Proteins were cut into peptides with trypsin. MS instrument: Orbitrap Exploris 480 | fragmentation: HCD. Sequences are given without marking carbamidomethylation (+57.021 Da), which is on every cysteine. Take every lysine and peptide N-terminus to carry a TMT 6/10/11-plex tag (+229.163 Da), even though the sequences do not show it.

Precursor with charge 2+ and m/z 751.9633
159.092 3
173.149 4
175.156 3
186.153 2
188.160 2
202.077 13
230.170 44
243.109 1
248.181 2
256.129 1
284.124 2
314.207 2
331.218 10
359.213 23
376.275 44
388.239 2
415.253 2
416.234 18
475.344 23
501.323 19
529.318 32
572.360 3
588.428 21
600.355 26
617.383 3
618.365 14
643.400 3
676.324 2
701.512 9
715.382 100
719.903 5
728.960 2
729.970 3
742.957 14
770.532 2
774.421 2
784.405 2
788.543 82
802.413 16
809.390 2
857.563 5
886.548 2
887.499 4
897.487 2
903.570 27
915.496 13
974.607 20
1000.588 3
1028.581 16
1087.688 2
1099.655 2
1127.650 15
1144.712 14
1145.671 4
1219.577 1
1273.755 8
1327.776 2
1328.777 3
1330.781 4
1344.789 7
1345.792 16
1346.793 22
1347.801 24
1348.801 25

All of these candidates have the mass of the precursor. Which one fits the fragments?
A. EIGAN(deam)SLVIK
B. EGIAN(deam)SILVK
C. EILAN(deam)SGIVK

B = EGIAN(deam)SILVK. Match counts for b and y ions: 14 for A, 18 for B and 8 for C.

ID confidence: firm, 99%
Interpreted peaks: 230.170 (intact tag), 314.207 (internal-SIL), 331.218 (a1), 359.213 (b1), 376.275 (y1), 388.239 (a2), 416.234 (b2), 475.344 (y2), 501.323 (a3), 529.318 (b3), 572.360 (a4), 588.428 (y3), 600.355 (b4), 701.512 (y4), 715.382 (b5), 742.957 (precursor-H2O++), 770.532 (y5-H2O), 774.421 (a6), 784.405 (b6-H2O), 788.543 (y5), 802.413 (b6), 886.548 (y6-NH3), 887.499 (a7), 897.487 (b7-H2O), 903.570 (y6), 915.496 (b7), 974.607 (y7), 1000.588 (a8), 1028.581 (b8), 1087.688 (y8), 1099.655 (a9), 1127.650 (b9), 1144.712 (y9)